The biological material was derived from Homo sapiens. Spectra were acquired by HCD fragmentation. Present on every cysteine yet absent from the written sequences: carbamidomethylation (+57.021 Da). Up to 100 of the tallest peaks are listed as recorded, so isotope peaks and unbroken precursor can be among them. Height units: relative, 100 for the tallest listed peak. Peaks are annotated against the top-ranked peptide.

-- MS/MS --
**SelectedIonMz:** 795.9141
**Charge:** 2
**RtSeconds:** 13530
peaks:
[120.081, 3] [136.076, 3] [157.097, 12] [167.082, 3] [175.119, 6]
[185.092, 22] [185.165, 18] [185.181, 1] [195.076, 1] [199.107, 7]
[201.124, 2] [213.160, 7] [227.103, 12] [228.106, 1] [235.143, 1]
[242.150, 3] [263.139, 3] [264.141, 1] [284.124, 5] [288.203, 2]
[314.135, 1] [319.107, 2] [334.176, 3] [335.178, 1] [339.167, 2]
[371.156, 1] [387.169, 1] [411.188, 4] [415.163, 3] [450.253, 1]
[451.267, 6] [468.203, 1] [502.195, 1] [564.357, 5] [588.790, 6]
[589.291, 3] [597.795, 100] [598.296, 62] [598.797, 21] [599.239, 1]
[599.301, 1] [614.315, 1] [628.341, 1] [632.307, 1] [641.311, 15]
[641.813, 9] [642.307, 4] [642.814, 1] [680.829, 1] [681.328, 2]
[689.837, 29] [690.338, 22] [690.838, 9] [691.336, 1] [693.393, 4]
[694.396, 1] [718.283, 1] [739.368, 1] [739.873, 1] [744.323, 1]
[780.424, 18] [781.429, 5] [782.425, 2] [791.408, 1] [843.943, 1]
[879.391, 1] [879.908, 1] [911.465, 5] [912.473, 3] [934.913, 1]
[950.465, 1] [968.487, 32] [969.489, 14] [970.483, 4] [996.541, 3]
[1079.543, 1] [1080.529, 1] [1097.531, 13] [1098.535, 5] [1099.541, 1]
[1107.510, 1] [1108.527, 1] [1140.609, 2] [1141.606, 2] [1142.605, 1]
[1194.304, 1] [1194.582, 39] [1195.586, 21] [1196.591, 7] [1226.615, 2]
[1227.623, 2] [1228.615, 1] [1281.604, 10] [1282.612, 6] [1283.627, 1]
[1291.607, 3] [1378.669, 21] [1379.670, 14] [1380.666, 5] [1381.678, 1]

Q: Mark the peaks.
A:
175.119 y1
288.203 y2
451.267 y3
693.393 y5
780.424 y6
911.465 y7
968.487 y8
1097.531 y9
1194.582 y10
597.795 y10++
1281.604 y11
641.311 y11++
1378.669 y12
689.837 y12++
739.368 y13++
213.160 b2
588.790 y10-H2O++
632.307 y11-H2O++
680.829 y12-H2O++
681.328 y12-NH3++
185.165 a2
157.097 internal PS-CO
167.082 internal PS-H2O
185.092 internal PS
199.107 internal PE-CO
227.103 internal PE
284.124 internal PEG
314.135 internal SPE
371.156 internal SPEG
411.188 internal PSPE
415.163 internal PEGM
502.195 internal PEGMS
136.076 immonium Y
228.106 internal PE M+1
589.291 y10-H2O++ M+1
598.296 y10++ M+1
598.797 y10++ M+2
599.301 y10++ M+3
641.813 y11++ M+1
690.338 y12++ M+1
690.838 y12++ M+2
691.336 y12++ M+3
694.396 y5 M+1
739.873 y13++ M+1
781.429 y6 M+1
782.425 y6 M+2
912.473 y7 M+1
969.489 y8 M+1
1098.535 y9 M+1
1099.541 y9 M+2
1195.586 y10 M+1
1196.591 y10 M+2
1282.612 y11 M+1
1283.627 y11 M+2
1379.670 y12 M+1
1380.666 y12 M+2
1381.678 y12 M+3

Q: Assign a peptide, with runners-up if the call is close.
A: {"LVPSPEGMSEIYLR": "very strong"}

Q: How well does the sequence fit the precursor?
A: The calculated value is m/z 795.9134, and the resulting error is +0.8 ppm.